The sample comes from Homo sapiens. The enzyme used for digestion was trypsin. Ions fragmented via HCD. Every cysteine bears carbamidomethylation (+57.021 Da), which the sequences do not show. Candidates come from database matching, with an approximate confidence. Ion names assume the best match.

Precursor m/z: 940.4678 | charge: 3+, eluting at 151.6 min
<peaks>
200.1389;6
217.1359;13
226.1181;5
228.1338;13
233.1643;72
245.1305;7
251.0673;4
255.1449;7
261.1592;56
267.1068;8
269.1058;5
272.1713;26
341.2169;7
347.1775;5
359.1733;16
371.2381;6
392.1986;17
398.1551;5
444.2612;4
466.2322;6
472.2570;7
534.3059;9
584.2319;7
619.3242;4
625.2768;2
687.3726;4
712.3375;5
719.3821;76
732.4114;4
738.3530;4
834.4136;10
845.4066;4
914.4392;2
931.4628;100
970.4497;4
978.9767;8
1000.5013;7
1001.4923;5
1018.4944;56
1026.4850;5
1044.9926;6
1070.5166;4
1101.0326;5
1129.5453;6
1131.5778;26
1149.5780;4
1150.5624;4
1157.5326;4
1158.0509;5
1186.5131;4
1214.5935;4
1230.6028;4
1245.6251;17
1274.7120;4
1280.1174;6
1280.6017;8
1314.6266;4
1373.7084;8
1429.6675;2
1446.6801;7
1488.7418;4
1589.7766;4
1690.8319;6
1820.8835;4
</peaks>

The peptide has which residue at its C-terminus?
Arginine, i.e. R.

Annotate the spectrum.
{"272.17": "y2", "371.24": "y3", "534.31": "y4", "719.38": "y6", "834.41": "y7", "931.46": "y8", "466.23": "y8(2+)", "1018.49": "y9", "1131.58": "y10", "1245.63": "y11", "1373.71": "y12", "687.37": "y12(2+)", "1488.74": "y13", "1589.78": "y14", "1690.83": "y15", "978.98": "y17(2+)", "1101.03": "y19(2+)", "1158.05": "y20(2+)", "1214.59": "y21(2+)", "1280.12": "y22(2+)", "261.16": "b2", "392.20": "b3", "619.32": "b5", "732.41": "b6", "1000.50": "b8", "1129.55": "b9", "1230.60": "b10", "1446.68": "b12", "255.14": "y2-17", "914.44": "y8-17", "970.45": "y17-17(2+)", "1314.63": "b11-17", "1429.67": "b12-17", "1070.52": "b19-18(2+)", "233.16": "a2", "200.14": "internal-LN-28", "217.14": "internal-IM-28", "228.13": "internal-LN", "245.13": "internal-IM", "267.11": "internal-HE", "269.11": "internal-MH", "341.22": "internal-LNL", "359.17": "internal-MLN", "472.26": "internal-IMLN"}

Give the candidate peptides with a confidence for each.
* FIMLNLMHETTDKNLSPDGQYVPR | secure, 99%

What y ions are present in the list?
y2, y3, y4, y6, y7, y8, y9, y10, y11, y12, y13, y14, y15, y17, y19, y20, y21 and y22.

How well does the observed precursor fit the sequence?
The computed m/z is 940.4667; the error is therefore +1.2 ppm.

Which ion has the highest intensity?
m/z 931.4628 = y8; the last 8 residues (PDGQYVPR), charge 1+.